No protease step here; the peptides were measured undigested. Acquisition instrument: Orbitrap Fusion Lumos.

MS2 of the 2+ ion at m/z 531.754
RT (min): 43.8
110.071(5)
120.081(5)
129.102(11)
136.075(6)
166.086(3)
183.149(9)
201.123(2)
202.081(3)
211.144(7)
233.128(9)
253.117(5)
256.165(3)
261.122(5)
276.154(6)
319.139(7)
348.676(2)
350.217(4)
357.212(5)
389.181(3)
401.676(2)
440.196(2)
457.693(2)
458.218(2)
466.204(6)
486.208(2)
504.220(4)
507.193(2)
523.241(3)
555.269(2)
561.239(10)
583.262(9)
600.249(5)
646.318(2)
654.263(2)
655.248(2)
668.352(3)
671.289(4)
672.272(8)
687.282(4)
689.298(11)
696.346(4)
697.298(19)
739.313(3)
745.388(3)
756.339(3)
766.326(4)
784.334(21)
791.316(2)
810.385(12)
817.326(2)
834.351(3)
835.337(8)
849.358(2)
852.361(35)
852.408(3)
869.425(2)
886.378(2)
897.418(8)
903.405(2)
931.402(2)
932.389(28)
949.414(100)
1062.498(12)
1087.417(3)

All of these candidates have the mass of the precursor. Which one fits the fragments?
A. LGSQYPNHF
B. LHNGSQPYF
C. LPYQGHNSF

It is C, LPYQGHNSF. Match counts for b and y ions: 4 for A, 3 for B and 12 for C.

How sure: confident, 99%
Identified fragments:
- 166.09: y1
- 253.12: y2
- 504.22: y4
- 561.24: y5
- 689.30: y6
- 852.36: y7
- 949.41: y8
- 211.14: b2
- 696.35: b6
- 348.68: b6²⁺
- 810.39: b7
- 897.42: b8
- 486.21: y4-H2O
- 671.29: y6-H2O
- 672.27: y6-NH3
- 834.35: y7-H2O
- 835.34: y7-NH3
- 931.40: y8-H2O
- 932.39: y8-NH3
- 466.20: y8-H2O²⁺
- 183.15: a2
- 668.35: a6
- 869.43: a8
- 523.24: precursor-NH3²⁺
- 1062.50: precursor
- 202.08: int. NS
- 233.13: int. PY-CO
- 261.12: int. PY
- 389.18: int. PYQ
- 583.26: int. PYQGH
- 697.30: int. PYQGHN
- 110.07: immonium H
- 120.08: immonium F
- 136.08: immonium Y